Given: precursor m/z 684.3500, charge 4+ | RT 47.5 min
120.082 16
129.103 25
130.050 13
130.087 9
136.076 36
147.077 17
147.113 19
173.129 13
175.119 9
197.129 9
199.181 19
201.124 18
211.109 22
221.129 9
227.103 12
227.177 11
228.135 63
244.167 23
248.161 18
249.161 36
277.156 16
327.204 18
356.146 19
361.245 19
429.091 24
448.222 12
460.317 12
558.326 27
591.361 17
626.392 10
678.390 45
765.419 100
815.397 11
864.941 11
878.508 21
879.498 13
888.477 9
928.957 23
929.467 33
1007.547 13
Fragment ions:
* 120.082 = immonium F
* 129.103 = y1-H2O+
* 130.087 = y1-NH3+
* 136.076 = immonium Y
* 147.113 = y1+
* 248.161 = y2+
* 356.146 = PEE internal
* 361.245 = y3+
* 460.317 = y4+
* 591.361 = y5+
* 678.390 = y6+
* 765.419 = y7+
* 878.508 = y8+
* 1007.547 = y9+
Interpretation: (carb)-QVEYKGETKTFFPEEISSMVLTK (highly likely, 85%)
Modifications: carbamylation on the N-terminus | Mass error: +5.0 ppm | Intensity explained: 43% | Protein: Heat shock-related 70 kDa protein 2 (HSPA2, P54652)

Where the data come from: Derived from Homo sapiens. Acquired with HCD fragmentation.